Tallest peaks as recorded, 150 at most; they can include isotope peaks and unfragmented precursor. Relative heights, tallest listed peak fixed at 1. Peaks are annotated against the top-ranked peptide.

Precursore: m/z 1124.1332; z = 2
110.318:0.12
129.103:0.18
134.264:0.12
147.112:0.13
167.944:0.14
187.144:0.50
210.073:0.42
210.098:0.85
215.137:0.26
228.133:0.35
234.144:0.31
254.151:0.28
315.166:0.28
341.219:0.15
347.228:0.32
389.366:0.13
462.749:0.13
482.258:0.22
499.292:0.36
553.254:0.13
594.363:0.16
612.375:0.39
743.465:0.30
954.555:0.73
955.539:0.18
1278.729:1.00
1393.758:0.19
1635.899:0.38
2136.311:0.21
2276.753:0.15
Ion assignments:
m/z 147.112: y(1) +K
m/z 234.144: y(2) +S
m/z 347.228: y(3) +L
m/z 743.465: y(7)
m/z 954.555: y(9) +PN
m/z 1278.729: y(12) +PLN
m/z 1393.758: y(13) +D
m/z 1635.899: y(15) +LE
m/z 499.292: b(5)
m/z 612.375: b(6) +I
m/z 129.103: y(1)-H2O
m/z 254.151: b(3)-H2O
m/z 482.258: b(5)-NH3
m/z 594.363: b(6)-H2O
m/z 228.133: LN internal
m/z 315.166: SLN internal
m/z 341.219: LNI internal
Sequences that fit:
  LASLNILEDPLNPNPVTVLSK (90%)
Mods: none; Molecular formula: C101H171N25O32; Monoisotopic mass: 2246.2522 Da; Precursor error: -0.2 ppm; Matched intensity: 63%; Cleavages seen: 9 of 20; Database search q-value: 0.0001; Protein match: Putative adenine deaminase YerA (yerA, O34909); Location: 338-358

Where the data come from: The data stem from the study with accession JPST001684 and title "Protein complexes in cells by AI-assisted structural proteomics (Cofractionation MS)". Species of origin: Bacillus subtilis subsp. subtilis str. 168. Digest: trypsin. The experiment used Q Exactive as its mass spectrometer.